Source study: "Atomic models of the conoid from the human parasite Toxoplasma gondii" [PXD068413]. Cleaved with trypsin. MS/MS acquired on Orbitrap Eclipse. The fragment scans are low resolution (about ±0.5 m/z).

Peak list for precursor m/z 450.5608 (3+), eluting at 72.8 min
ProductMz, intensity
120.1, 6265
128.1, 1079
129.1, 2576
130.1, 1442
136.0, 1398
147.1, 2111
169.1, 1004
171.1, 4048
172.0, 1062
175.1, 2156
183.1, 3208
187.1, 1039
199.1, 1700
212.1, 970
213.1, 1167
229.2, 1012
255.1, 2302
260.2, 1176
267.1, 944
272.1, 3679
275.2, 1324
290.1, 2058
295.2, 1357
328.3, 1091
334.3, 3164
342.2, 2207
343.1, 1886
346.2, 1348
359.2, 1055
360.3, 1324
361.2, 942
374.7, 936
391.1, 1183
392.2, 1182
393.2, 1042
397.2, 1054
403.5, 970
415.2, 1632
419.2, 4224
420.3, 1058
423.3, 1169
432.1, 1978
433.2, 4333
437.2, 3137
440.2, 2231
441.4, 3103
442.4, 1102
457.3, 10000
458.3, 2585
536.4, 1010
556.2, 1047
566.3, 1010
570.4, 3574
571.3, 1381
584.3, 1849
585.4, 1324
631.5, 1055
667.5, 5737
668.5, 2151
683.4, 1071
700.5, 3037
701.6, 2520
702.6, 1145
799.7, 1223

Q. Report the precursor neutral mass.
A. 1348.661 Da, calculated as (m/z − 1.00728) × 3.

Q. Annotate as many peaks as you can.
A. 175.1 = y1, 272.1 = y2, 457.3 = y4, 570.4 = y5, 667.5 = y6, 334.3 = y6^2+, 290.1 = b2, 437.2 = b3, 584.3 = b4, 683.4 = b5, 342.2 = b5^2+, 440.2 = y4-17, 419.2 = b3-18, 566.3 = b4-18, 120.1 = imm F, 420.3 = b3-18 iso1, 458.3 = y4 iso1, 571.3 = y5 iso1, 668.5 = y6 iso1

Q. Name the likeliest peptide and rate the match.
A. EC[Carbamidomethyl]FFVPINAPR, very high, 99%